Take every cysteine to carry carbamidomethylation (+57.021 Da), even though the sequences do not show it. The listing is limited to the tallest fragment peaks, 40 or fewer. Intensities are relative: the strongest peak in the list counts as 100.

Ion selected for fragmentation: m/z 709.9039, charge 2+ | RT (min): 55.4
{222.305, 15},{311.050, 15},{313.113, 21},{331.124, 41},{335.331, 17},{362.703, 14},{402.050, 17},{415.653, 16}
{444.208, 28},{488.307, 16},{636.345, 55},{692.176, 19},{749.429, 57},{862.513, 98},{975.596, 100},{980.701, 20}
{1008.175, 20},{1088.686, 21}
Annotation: b3-H2O = 313.113, b3 = 331.124, b4 = 444.208, y8 2+ = 488.307, y5 = 636.345, y6 = 749.429, y7 = 862.513, y8 = 975.596, y9 = 1088.686
Top hit: DSQILLLSFLNR
Confidence in the match: probable
Close rivals: none close
Modified residues: none | Elemental formula: C64H107N17O19 | Error: +0.2 ppm | Backbone bonds with an ion: 5 of 11 | Protein's organism: Chaetomium thermophilum | Neutral mass: 1417.793 Da

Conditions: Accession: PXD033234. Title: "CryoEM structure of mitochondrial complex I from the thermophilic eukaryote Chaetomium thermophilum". Source organism: Thermochaetoides thermophila. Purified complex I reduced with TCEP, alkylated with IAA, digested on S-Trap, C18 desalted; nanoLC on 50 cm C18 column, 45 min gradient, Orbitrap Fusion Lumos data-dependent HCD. Enzymatic digestion was performed using trypsin. Acquisition: HCD on Orbitrap Fusion Lumos.